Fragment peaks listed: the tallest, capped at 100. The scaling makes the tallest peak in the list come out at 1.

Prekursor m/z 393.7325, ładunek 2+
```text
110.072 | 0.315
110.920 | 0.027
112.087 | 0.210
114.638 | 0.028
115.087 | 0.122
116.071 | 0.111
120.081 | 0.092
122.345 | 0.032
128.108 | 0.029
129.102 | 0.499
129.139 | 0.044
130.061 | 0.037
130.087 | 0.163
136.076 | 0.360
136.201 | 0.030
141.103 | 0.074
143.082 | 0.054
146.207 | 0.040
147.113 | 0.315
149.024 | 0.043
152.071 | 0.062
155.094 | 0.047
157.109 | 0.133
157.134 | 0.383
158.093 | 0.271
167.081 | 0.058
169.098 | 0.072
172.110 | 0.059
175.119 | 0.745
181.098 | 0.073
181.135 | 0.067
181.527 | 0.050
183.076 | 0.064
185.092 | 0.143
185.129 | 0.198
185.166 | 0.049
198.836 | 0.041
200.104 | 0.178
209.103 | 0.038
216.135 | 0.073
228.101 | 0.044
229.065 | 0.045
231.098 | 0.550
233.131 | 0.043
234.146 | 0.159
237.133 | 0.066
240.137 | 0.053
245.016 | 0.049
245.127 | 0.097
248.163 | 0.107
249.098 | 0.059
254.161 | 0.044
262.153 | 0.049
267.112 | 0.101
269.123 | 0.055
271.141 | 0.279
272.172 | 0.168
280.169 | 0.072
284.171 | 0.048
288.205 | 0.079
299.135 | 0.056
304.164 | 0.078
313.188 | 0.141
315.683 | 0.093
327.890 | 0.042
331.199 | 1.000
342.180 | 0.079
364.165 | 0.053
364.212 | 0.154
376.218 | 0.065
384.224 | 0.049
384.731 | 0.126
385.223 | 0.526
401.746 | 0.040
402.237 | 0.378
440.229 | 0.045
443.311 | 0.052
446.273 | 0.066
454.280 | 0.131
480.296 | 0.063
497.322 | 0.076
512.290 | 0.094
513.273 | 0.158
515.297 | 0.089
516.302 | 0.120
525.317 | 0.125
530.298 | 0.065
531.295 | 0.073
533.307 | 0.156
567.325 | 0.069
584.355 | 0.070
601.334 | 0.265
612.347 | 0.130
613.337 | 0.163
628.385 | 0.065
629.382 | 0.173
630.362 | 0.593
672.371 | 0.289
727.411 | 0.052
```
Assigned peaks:
  175.119 y1
  262.153 y2
  446.273 y4
  533.307 y5
  630.362 y6
  315.683 y6++
  254.161 b2
  454.280 b4
  525.317 b5
  612.347 b6
  157.109 y1-H2O
  158.093 y1-NH3
  245.127 y2-NH3
  515.297 y5-H2O
  613.337 y6-NH3
  237.133 b2-NH3
  497.322 a5
  584.355 a6
  384.731 prec-H2O++
  385.223 prec-NH3++
  112.087 imm. R-NH3
What it could be:
#1 RPSLASR (0.98)
PTMs: none; Elemental formula: C32H59N13O10; Precursor error: -0.4 ppm; Source protein: Sterile20-like kinase, isoform B (Slik, Q9W179); Protein's organism: Drosophila melanogaster; Residues whose order the peaks leave open: none

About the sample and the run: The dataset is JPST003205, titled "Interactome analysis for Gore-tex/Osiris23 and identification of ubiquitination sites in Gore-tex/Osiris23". The material is from Drosophila melanogaster. Proteins were proteolysed with trypsin.